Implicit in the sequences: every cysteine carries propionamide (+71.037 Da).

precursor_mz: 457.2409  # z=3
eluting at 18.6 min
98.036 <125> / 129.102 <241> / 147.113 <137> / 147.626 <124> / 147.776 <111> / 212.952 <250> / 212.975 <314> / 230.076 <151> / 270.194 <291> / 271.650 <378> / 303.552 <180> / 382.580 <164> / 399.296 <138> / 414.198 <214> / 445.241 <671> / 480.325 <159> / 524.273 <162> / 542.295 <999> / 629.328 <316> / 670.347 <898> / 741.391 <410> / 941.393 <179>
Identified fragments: y1-18 (129.102), y1 (147.113), b2 (270.194), y6^2 (271.650), y5 (445.241), y6 (542.295), y7 (629.328), b6 (670.347), b7 (741.391)
Match: RIPSTDASPPSGGK, probable, 90%
PTMs: none | Molecular formula: C57H96N18O21 | Precursor mass error: +0.8 ppm | Matched intensity: 66% | Backbone bonds with an ion: 6 of 13 | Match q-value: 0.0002 | Protein: RAB22A, member RAS onco family (RAB22A, F1MHP4) | Species: Bos taurus | Observed mass: 1368.701 Da

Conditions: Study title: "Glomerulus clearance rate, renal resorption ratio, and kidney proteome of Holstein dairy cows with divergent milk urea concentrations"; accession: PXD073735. The sample under study is from Bos taurus. Sample details: strain: German Holstein; material: kidney cortex and medulla; medium: total mixed ration, 15% crude protein. enzyme=trypsin. The spectra were recorded on Q Exactive HF.